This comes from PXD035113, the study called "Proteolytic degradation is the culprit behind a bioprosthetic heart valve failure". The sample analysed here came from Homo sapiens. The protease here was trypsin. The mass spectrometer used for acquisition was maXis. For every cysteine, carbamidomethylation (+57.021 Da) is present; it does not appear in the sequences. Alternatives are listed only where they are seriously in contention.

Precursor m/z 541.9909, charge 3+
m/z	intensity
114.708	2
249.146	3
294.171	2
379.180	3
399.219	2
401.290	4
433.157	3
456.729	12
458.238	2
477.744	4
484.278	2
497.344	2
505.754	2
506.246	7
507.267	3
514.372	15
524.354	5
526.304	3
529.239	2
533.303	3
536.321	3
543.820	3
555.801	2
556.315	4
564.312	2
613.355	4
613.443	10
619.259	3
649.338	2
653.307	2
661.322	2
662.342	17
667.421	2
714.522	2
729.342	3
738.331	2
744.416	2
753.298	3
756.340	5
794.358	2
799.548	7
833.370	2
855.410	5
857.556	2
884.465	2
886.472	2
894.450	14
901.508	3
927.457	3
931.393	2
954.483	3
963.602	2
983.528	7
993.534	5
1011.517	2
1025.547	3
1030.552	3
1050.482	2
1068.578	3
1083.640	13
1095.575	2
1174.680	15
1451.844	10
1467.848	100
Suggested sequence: DLNRRLQDVLLLR 25% / another sequence or form 75%
Peak labels:
ion	m/z
y3	401.290
y4-NH3	497.344
y4	514.372
parent-NH3+++	536.321
b9++	555.801
y5	613.443
b8-H2O	993.534
b8	1011.517